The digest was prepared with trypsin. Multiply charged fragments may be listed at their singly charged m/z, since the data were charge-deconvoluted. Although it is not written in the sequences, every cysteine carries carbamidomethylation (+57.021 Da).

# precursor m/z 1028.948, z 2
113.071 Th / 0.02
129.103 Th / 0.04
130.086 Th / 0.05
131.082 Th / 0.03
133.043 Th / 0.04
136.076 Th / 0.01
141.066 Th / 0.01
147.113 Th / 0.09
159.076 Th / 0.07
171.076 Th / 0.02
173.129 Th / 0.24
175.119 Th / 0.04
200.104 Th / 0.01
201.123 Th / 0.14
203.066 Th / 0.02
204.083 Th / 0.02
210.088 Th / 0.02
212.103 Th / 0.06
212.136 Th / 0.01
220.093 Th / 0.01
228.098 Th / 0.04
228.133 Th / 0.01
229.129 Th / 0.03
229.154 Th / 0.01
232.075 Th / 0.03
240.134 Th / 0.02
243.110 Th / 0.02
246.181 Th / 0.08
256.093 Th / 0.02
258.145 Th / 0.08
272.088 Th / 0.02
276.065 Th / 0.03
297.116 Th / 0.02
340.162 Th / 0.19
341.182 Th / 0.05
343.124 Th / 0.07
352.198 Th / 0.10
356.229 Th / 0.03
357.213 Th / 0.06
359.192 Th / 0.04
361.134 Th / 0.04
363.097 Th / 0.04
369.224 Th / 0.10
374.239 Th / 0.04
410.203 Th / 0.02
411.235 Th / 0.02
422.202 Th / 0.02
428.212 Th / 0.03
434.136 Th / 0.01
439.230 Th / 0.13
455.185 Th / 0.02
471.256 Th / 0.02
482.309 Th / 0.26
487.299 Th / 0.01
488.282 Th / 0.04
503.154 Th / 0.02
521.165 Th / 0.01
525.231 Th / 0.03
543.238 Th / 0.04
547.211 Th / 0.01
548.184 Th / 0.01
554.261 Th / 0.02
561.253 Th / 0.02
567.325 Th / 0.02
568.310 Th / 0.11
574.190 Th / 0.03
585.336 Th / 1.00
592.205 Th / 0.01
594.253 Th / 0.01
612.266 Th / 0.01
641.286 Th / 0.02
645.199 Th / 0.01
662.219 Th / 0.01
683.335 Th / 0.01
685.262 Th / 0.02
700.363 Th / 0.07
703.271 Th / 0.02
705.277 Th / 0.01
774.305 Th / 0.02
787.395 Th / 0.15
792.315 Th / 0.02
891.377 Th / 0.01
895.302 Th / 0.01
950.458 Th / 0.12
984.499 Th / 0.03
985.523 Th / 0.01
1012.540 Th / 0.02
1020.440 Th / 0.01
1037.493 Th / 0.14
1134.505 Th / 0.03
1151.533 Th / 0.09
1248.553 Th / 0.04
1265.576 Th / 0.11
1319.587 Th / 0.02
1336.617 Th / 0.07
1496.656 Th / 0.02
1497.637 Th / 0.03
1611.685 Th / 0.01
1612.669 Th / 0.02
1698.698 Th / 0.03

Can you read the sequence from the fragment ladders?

For the precursor at m/z 1028.948 in charge state 2+, the neutral mass is 2055.881 Da.

Beginning at water plus a proton (19.018), read the y ions from the C-terminus:
y1 147.113: +128.095 = K
y2 246.181: +99.068 = V
y3 374.239: +128.058 = Q
y4 488.282: +114.043 = N
y5 585.336: +97.054 = P
y6 700.363: +115.027 = D
y7 787.395: +87.032 = S
y8 950.458: +163.063 = Y
y9 1037.493: +87.035 = S
y10 1151.533: +114.040 = N
y11 1265.576: +114.043 = N
y12 1336.617: +71.041 = A
y13 1496.656: +160.039 = C(+57.02)
y14 1611.685: +115.029 = D
y15 1698.698: +87.013 = S
Step from the final y ion to the whole peptide (MH+): 358.19 = a gap (residues unknown)

b-ion series, N-terminus onward, starting at 1.007 (a proton):
b2 201.123: +200.116 = a gap that fits L/I + S, or T + V (order open)
b3 258.145: +57.022 = G
b4 359.192: +101.047 = T
b6 561.253: +202.061 = a gap that fits A + M, or D + S (order open)
b8 792.315: +231.062 = a gap that fits A + C(+57.02) (order open)

Partial sequence: (200.116 Da)GTSDCANNSYSDPNQVK.

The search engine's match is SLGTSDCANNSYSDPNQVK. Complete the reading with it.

SL accounts for the 200.116 gap (calc. 200.116).
Calculated mass 2055.880 Da; observed 2055.881 Da.

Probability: 0.99
Fragment annotation:
y(1)-H2O	129.103
y(1)-NH3	130.086
int. GT-CO	131.082
immonium C(cam)	133.043
immonium Y	136.076
int. GT-H2O	141.066
y(1)	147.113
int. GT	159.076
a(2)	173.129
b(2)	201.123
int. SD	203.066
int. PN	212.103
int. QV	228.133
y(2)-NH3	229.154
int. CA	232.075
b(3)-H2O	240.134
int. NQ	243.110
y(2)	246.181
b(3)	258.145
int. DC	276.065
int. PNQ	340.162
b(4)-H2O	341.182
y(3)-H2O	356.229
y(3)-NH3	357.213
b(4)	359.192
int. GTSD	361.134
int. SDC	363.097
y(3)	374.239
b(5)-H2O	428.212
int. SDCA	434.136
int. PNQV	439.230
y(4)-NH3	471.256
y(4)	488.282
b(6)-H2O	543.238
b(6)	561.253
y(5)-NH3	568.310
y(5)	585.336
y(6)-NH3	683.335
y(6)	700.363
b(7)-H2O	703.271
b(8)-H2O	774.305
y(7)	787.395
b(8)	792.315
y(16)-H2O(2+)	891.377
y(8)	950.458
prec-NH3(2+)	1020.440
y(9)	1037.493
y(10)-NH3	1134.505
y(10)	1151.533
y(11)-NH3	1248.553
y(11)	1265.576
y(12)-NH3	1319.587
y(12)	1336.617
y(13)	1496.656
y(14)	1611.685
y(15)	1698.698